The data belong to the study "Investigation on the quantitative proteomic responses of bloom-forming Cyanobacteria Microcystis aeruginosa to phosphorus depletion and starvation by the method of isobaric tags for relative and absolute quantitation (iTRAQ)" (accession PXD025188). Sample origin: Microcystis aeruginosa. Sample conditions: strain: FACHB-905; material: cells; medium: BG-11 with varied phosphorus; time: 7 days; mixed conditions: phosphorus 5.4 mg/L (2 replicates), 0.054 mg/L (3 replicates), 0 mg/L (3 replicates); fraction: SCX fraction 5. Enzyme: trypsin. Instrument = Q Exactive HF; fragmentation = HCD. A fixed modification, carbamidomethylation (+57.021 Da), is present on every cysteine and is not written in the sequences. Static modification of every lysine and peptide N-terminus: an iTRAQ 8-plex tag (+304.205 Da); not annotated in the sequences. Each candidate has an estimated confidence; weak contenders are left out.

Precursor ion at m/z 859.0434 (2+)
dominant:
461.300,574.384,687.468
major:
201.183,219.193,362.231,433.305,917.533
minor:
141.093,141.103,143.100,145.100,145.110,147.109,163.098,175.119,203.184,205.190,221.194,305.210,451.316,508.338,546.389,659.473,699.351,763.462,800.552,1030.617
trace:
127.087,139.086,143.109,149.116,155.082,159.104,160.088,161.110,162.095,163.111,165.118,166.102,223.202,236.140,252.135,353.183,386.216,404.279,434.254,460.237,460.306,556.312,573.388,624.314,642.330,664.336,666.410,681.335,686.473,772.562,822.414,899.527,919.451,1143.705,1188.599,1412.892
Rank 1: GVLLIGPPGTGK
Certainty: very strong
Mods: only the fixed ones; Chemical formula: C65[13C]14H137N19[15N]2O20; Calculated monoisotopic mass: 1716.0759 Da; Intensity explained: 55%; Bonds covered: 9 of 11; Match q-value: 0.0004; Source protein: ATP-dependent zinc metalloprotease FtsH (ftsH, B0JU71); Residues: 212-223; Protein's organism: Microcystis aeruginosa; Observed mass: 1716.072 Da
Peaks accounted for: 451.316 [y1] | 508.338 [y2] | 666.410 [y4] | 763.462 [y5] | 917.533 [y7] | 1030.617 [y8] | 1143.705 [y9] | 362.231 [b1] | 461.300 [b2] | 574.384 [b3] | 687.468 [b4] | 800.552 [b5] | 899.527 [y7-H2O] | 433.305 [a2] | 546.389 [a3] | 659.473 [a4] | 772.562 [a5] | 127.087 [GP-CO internal] | 155.082 [GP internal] | 252.135 [GPP internal] | 353.183 [PPGT internal] | 305.210 [cleaved tag]